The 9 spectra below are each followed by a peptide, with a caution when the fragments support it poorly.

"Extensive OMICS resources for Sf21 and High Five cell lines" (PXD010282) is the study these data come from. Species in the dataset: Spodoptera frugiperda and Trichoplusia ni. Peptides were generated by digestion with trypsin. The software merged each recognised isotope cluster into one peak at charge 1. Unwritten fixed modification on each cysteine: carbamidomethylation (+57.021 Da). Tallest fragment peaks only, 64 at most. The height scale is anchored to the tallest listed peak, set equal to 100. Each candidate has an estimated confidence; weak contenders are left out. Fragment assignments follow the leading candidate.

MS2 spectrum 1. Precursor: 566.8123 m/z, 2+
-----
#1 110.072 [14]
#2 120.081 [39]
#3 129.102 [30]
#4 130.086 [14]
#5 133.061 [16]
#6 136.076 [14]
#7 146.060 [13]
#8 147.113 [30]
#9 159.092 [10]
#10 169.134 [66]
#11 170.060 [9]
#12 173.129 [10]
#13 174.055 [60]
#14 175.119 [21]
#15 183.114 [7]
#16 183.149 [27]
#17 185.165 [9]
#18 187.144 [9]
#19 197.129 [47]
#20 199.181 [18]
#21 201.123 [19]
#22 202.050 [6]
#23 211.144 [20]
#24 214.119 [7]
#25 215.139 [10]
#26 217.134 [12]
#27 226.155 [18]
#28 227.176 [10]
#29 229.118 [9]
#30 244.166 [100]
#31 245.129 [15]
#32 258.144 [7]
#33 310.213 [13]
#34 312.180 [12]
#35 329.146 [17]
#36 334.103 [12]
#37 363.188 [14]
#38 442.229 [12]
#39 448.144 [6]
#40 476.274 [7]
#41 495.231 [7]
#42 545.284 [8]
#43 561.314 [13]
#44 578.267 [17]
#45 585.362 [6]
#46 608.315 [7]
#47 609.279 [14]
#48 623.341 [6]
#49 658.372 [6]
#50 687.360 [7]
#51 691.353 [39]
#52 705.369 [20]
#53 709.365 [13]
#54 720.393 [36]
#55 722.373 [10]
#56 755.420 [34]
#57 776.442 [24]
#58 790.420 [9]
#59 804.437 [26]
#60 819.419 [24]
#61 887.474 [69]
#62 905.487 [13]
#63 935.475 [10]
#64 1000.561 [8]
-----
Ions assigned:
175.119: y1+ +R
609.279: y4+ +W(kyn)M(ox)P
722.373: y5+ +I
819.419: y6+ +P
201.123: b2+ +LS
545.284: y4-CH4SO+
658.372: y5-CH4SO+
755.420: y6-CH4SO+
183.114: b2-H2O+
173.129: a2+
159.092: imm W
Candidate: LSLPIW(kyn)M(ox)PR [40%]; LSLDEFALPK [15%]
More than one sequence is compatible with the scan.

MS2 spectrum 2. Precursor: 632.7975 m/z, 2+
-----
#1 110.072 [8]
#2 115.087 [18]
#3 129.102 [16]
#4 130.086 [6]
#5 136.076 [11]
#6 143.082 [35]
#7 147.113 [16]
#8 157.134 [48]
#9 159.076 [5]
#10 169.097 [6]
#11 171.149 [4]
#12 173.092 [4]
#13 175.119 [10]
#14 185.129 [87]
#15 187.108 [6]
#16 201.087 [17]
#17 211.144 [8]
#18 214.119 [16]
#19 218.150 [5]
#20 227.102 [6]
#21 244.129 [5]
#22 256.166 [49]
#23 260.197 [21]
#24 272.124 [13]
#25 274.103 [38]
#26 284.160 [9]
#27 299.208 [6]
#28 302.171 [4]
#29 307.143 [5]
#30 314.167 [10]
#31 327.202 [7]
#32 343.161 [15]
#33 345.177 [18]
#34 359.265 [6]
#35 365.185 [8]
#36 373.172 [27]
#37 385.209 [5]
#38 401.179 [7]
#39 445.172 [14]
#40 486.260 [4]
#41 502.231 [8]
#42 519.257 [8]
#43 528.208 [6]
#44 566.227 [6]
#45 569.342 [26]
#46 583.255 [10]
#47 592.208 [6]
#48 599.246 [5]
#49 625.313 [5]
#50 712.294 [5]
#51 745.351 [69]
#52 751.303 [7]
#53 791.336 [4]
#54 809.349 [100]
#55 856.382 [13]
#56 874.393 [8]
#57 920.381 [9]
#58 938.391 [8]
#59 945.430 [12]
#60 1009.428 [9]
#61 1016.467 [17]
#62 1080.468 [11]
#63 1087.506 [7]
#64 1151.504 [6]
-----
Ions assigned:
147.113: y1+ +K
218.150: y2+ +A
365.185: y3+ +M(ox)
583.255: y4+ +W(diox)
712.294: y5+ +E
809.349: y6+ +P
938.391: y7+ +E
1009.428: y8+ +A
1080.468: y9+ +A
1151.504: y10+ +A
185.129: b2+ +IA
256.166: b3+ +A
327.202: b4+ +A
129.102: y1-H2O+
130.086: y1-NH3+
519.257: y4-CH4SO+
566.227: y4-NH3+
745.351: y6-CH4SO+
791.336: y6-H2O+
874.393: y7-CH4SO+
920.381: y7-H2O+
945.430: y8-CH4SO+
1016.467: y9-CH4SO+
1087.506: y10-CH4SO+
157.134: a2+
299.208: a4+
115.087: internal-AA-CO
143.082: internal-AA
173.092: internal-AE-CO
201.087: internal-AE
214.119: internal-AAA
227.102: internal-EP
272.124: internal-AAE
343.161: internal-AAAE
445.172: internal-PEW(diox)
592.208: internal-PEW(diox)M(ox)
Candidate: IAAAEPEW(diox)M(ox)AK [90%]

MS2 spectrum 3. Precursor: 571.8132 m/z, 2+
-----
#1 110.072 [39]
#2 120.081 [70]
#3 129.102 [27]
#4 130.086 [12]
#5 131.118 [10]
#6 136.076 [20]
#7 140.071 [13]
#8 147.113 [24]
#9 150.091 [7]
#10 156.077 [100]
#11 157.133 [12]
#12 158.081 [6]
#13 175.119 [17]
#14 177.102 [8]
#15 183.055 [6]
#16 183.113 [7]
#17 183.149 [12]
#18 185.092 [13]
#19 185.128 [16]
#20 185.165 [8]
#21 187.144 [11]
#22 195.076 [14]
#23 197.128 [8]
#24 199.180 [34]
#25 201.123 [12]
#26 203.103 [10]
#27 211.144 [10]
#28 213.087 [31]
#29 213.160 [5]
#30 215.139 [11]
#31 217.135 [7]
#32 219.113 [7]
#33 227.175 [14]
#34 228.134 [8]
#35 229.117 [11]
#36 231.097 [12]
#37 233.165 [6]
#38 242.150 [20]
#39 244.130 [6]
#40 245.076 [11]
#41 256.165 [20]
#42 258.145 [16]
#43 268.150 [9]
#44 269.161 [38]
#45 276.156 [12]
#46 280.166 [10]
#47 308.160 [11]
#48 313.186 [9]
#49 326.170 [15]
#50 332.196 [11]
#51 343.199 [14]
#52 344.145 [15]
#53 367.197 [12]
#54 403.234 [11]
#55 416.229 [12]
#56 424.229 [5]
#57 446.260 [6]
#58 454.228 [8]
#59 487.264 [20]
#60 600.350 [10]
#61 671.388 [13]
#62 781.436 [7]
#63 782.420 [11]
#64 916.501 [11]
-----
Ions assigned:
156.077: y1+ +H
269.161: y2+ +L
416.229: y3+ +F
487.264: y4+ +A
600.350: y5+ +I
671.388: y6+ +A
231.097: b2+ +ET
782.420: y7-NH3+
213.087: b2-H2O+
326.170: b3-H2O+
454.228: b4-H2O+
203.103: a2+
256.165: internal-AIA
313.186: internal-LQA
332.196: internal-IAF
343.199: internal-TLQ
403.234: internal-AIAF
110.072: imm H
120.081: imm F
Candidate: ETLQAIAFLH [99%]

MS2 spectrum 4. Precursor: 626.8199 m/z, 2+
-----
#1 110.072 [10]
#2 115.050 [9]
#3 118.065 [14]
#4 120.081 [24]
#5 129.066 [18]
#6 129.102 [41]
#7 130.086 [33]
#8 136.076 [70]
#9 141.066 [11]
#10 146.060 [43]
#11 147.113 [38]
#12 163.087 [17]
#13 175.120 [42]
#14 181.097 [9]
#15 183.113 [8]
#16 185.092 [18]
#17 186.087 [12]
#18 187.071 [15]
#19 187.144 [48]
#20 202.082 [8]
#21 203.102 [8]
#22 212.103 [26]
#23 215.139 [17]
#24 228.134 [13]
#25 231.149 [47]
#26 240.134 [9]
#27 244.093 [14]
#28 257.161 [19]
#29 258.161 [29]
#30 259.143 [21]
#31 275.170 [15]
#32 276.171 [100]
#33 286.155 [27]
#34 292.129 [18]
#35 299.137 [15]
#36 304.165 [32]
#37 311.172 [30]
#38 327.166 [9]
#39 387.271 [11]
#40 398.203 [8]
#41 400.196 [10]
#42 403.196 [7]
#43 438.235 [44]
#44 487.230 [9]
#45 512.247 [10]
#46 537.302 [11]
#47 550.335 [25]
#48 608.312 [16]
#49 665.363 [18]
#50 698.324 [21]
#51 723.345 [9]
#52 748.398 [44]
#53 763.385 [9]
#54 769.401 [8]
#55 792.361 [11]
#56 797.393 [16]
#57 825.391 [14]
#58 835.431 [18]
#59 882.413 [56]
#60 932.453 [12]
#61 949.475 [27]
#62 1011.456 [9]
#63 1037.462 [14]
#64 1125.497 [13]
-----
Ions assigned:
147.113: y1+ +K
275.170: y2+ +Q
438.235: y3+ +Y
537.302: y4+ +V
748.398: y6+ +PN
835.431: y7+ +S
949.475: y8+ +N
304.165: b2+ +W(kyn)L
129.102: y1-H2O+
130.086: y1-NH3+
257.161: y2-H2O+
932.453: y8-NH3+
286.155: b2-H2O+
400.196: b3-H2O+
487.230: b4-H2O+
698.324: b6-H2O+
797.393: b7-H2O+
163.087: a1+
276.171: a2+
299.137: internal-NSP
311.172: internal-PNV
398.203: internal-SPNV
136.076: imm Y
Candidate: W(kyn)LNSPNVYQK [85%]

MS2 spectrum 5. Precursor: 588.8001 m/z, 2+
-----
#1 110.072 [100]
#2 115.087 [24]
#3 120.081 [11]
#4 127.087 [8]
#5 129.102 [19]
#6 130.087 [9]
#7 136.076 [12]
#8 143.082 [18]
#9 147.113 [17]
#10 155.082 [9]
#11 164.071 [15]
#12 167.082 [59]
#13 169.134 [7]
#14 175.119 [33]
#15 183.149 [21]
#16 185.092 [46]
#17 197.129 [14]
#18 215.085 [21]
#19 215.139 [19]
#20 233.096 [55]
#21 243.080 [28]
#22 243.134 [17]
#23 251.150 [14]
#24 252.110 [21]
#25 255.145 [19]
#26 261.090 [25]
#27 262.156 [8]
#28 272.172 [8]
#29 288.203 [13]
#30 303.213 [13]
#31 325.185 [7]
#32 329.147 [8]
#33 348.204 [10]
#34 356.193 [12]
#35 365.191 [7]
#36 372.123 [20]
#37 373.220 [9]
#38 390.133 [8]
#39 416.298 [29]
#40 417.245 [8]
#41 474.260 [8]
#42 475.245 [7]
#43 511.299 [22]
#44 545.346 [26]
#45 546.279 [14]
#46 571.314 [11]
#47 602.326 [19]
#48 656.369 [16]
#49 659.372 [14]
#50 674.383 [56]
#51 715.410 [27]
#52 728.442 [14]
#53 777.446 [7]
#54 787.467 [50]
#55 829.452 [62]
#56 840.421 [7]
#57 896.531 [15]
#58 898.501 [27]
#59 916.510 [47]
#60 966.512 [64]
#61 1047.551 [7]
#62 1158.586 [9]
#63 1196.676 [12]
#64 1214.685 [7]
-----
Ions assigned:
147.113: y1+ +K
303.213: y2+ +R
416.298: y3+ +I
545.346: y4+ +E
674.383: y5+ +E
787.467: y6+ +L
916.510: y7+ +E
1047.551: y8+ +M
261.090: b2+ +EM
390.133: b3+ +E
129.102: y1-H2O+
130.087: y1-NH3+
656.369: y5-H2O+
898.501: y7-H2O+
243.080: b2-H2O+
372.123: b3-H2O+
233.096: a2+
Candidate: EMELEEIRK [90%]; EMELEELRK [10%]
I/L variants: identical fragment masses.

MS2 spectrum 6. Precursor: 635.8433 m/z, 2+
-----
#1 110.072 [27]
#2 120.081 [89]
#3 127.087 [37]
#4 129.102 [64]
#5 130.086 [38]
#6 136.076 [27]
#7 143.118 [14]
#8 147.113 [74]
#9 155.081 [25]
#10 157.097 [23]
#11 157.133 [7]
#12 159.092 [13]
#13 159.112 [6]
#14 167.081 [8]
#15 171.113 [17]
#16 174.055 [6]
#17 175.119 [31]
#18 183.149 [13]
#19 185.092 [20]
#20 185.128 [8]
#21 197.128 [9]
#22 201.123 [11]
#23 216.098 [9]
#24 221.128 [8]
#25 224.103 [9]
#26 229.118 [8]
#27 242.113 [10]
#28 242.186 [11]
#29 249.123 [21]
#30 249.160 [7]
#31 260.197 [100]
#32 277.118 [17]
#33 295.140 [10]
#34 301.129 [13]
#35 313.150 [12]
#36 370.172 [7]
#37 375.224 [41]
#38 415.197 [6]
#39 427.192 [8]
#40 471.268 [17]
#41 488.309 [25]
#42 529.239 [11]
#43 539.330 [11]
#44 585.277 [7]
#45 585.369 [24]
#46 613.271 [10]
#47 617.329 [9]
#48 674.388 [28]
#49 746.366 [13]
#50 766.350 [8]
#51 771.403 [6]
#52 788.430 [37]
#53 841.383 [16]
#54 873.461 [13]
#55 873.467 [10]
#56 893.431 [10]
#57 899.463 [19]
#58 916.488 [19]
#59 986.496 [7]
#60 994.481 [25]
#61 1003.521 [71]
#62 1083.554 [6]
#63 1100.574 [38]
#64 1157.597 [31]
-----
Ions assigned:
147.113: y1+ +K
260.197: y2+ +L
375.224: y3+ +D
488.309: y4+ +L
674.388: y5+ +W
788.430: y6+ +N
916.488: y7+ +Q
1003.521: y8+ +S
1100.574: y9+ +P
1157.597: y10+ +G
171.113: b2+ +IG
129.102: y1-H2O+
130.086: y1-NH3+
242.186: y2-H2O+
771.403: y6-NH3+
899.463: y7-NH3+
986.496: y8-NH3+
1083.554: y9-NH3+
766.350: b7-NH3+
143.118: a2+
127.087: internal-GP-CO
155.081: internal-GP
157.097: internal-PS-CO
167.081: internal-PS-H2O
185.092: internal-PS
201.123: internal-LD-CO
216.098: internal-SQ
224.103: internal-GPS-H2O
229.118: internal-LD
242.113: internal-GPS
295.140: internal-PSQ-H2O
301.129: internal-NW
313.150: internal-PSQ
370.172: internal-GPSQ
415.197: internal-WLD
427.192: internal-PSQN
529.239: internal-NWLD
613.271: internal-PSQNW
159.092: imm W
Candidate: IGPSQNWLDLK [99%]

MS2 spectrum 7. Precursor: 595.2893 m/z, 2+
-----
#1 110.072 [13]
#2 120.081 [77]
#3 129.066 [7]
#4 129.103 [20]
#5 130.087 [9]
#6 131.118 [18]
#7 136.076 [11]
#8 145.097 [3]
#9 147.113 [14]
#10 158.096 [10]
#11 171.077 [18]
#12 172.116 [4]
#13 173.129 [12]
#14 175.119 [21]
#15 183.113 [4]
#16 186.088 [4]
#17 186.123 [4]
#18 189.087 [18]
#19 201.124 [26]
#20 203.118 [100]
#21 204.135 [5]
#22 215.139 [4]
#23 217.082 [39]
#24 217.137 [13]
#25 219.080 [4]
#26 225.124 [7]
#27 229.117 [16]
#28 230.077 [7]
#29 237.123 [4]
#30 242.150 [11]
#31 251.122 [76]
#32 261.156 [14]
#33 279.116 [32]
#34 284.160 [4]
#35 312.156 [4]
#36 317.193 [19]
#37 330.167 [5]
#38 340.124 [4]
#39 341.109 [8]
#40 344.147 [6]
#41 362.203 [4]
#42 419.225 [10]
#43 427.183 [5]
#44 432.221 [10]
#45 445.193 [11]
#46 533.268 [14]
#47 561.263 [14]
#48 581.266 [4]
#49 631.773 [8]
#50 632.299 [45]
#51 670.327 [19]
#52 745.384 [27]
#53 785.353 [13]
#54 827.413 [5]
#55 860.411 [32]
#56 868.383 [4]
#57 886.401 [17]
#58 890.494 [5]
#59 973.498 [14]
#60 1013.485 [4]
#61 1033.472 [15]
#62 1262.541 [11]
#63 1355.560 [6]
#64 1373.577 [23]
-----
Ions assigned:
175.119: y1+ +R
317.193: y3+ +AA
432.221: y4+ +D
561.263: y5+ +E
632.299: y6+ +A
745.384: y7+ +L
860.411: y8+ +D
973.498: y9+ +L
217.082: b2+ +TD
330.167: b3+ +L
445.193: b4+ +D
312.156: b3-H2O+
427.183: b4-H2O+
189.087: a2+
344.147: internal-DLD
Candidate: TDLDLAEDAAR [99%]

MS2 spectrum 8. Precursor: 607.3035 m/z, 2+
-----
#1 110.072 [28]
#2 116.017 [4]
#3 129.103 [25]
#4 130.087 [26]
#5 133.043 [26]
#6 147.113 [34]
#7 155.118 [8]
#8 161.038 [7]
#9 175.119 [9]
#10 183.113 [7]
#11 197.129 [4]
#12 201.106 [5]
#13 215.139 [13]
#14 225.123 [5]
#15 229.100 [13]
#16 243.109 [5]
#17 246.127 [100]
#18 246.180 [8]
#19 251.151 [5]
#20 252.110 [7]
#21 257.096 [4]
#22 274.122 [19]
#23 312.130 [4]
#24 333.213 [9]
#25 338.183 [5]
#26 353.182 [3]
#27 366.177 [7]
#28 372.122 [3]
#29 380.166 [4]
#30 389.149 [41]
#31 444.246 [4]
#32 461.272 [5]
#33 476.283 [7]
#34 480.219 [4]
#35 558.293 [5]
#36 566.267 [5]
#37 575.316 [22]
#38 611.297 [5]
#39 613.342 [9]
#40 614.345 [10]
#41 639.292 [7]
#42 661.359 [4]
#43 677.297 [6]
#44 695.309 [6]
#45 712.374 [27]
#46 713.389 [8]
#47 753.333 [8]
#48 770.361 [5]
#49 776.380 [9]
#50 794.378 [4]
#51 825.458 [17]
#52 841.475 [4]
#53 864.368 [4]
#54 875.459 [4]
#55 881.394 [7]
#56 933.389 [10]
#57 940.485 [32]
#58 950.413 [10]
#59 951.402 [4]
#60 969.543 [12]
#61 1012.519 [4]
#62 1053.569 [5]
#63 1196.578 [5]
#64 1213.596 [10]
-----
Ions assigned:
147.113: y1+ +K
246.180: y2+ +V
333.213: y3+ +S
461.272: y4+ +Q
575.316: y5+ +N
712.374: y6+ +H
825.458: y7+ +L
940.485: y8+ +D
1053.569: y9+ +L
274.122: b2+ +CL
389.149: b3+ +D
639.292: b5+ +LH
753.333: b6+ +N
881.394: b7+ +Q
129.103: y1-H2O+
130.087: y1-NH3+
444.246: y4-NH3+
558.293: y5-NH3+
864.368: b7-NH3+
950.413: b8-H2O+
951.402: b8-NH3+
133.043: a1+
246.127: a2+
611.297: a5+
1213.596: parent+
243.109: internal-NQ
251.151: internal-LH
252.110: internal-HN
366.177: internal-DLH
380.166: internal-HNQ
480.219: internal-DLHN
110.072: imm H
Candidate: CLDLHNQSVK [99%]

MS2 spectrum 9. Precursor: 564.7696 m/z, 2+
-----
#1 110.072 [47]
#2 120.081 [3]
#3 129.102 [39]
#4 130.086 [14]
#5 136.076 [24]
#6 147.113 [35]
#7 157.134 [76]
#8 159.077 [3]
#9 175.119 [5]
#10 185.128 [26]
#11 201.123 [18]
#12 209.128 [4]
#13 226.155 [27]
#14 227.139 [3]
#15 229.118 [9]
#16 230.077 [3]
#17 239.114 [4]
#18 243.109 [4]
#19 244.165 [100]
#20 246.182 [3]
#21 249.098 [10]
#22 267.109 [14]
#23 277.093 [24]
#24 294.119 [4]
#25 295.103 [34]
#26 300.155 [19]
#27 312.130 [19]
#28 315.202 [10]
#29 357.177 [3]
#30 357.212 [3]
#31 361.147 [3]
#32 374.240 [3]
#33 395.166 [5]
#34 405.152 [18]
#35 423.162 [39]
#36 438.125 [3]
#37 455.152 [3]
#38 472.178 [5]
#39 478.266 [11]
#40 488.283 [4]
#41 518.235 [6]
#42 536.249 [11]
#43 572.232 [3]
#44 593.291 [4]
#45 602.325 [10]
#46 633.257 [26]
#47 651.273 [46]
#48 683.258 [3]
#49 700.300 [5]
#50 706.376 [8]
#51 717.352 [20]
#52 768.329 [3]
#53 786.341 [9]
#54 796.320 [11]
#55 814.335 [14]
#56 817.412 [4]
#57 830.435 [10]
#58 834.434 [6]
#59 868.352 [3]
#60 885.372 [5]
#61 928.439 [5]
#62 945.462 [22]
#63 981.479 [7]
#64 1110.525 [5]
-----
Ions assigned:
147.113: y1+ +K
244.165: y2+ +P
315.202: y3+ +A
478.266: y4+ +Y
593.291: y5+ +D
706.376: y6+ +L
834.434: y7+ +Q
295.103: b2+ +(fo)-EH
423.162: b3+ +Q
536.249: b4+ +L
651.273: b5+ +D
814.335: b6+ +Y
885.372: b7+ +A
129.102: y1-H2O+
130.086: y1-NH3+
226.155: y2-H2O+
227.139: y2-NH3+
817.412: y7-NH3+
277.093: b2-H2O+
405.152: b3-H2O+
518.235: b4-H2O+
633.257: b5-H2O+
796.320: b6-H2O+
868.352: b7-NH3+
267.109: a2+
395.166: a3+
786.341: a6+
201.123: internal-LD-CO
229.118: internal-LD
357.177: internal-QLD
110.072: imm H
136.076: imm Y
Candidate: (fo)-EHQLDYAPK [75%]